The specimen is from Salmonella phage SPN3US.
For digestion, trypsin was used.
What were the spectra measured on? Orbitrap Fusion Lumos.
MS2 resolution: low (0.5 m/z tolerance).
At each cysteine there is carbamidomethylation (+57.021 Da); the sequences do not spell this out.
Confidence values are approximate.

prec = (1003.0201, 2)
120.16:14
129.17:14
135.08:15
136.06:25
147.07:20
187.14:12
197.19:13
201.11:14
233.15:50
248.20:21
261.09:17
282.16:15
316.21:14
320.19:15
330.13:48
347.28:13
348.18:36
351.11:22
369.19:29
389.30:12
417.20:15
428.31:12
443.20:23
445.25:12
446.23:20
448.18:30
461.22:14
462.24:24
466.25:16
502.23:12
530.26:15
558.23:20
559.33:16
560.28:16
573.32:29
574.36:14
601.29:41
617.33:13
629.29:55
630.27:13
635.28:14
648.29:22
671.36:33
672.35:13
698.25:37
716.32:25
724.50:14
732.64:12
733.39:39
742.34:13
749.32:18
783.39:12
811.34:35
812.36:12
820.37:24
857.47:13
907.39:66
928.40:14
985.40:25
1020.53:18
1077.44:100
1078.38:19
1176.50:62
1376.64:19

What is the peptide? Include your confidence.
(pyro)-QAVSPYSIVGLSATWDVTK
Confidence: 0.99
Next best: none

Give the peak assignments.
Y immonium at 136.06; y1 at 147.07; y2 at 248.20; b3 at 282.16; y3-17 at 330.13; y3 at 347.28; b4-18 at 351.11; b4 at 369.19; b5-18 at 448.18; y4 at 462.24; b5 at 466.25; a6 at 601.29; b6 at 629.29; y5 at 648.29; b7-18 at 698.25; b7 at 716.32; y6 at 749.32; b8-18 at 811.34; y7 at 820.37; y8 at 907.39; b9 at 928.40; b10 at 985.40; y9 at 1020.53; y10 at 1077.44; y10 iso1 at 1078.38; y11 at 1176.50; y13 at 1376.64

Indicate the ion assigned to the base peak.
Peak at m/z 1077.44, assigned y10: the last 10 residues (GLSATWDVTK), charge 1+.